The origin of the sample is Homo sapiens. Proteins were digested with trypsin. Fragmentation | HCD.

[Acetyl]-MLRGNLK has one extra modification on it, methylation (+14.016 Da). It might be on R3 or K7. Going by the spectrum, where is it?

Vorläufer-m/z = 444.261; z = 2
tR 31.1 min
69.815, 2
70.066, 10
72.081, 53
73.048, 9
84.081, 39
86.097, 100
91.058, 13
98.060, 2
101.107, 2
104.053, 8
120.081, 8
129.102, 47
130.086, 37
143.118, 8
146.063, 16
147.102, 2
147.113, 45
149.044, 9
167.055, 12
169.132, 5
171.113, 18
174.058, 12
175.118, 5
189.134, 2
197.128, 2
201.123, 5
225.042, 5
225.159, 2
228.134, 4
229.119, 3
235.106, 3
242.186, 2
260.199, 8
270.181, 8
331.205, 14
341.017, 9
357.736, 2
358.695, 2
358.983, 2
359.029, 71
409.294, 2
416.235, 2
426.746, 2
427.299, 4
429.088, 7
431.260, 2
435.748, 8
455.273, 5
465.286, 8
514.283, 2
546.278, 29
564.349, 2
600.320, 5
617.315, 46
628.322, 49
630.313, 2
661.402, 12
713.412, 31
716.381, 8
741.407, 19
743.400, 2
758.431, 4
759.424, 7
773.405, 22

R3 fits y1+ at 147.113, b5+ at 628.322 and b6+ at 741.407; the alternative, K7, fails to. Position of the modification: R3. Written out: [Acetyl]-MLR[Methyl]GNLK.

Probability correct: 98%
Peaks accounted for:
immonium K-NH3 84.081
immonium L/I 86.097
immonium K 101.107
immonium M 104.053
y1-H2O+ 129.102
y1-NH3+ 130.086
a1+ 146.063
y1+ 147.113
b1+ 174.058
y2-H2O+ 242.186
y2+ 260.199
y6++ 357.736
y4+ 431.260
precursor-NH3++ 435.748
internal-LR[Methyl]GN 455.273
b4+ 514.283
b5+ 628.322
a6+ 713.412
b6+ 741.407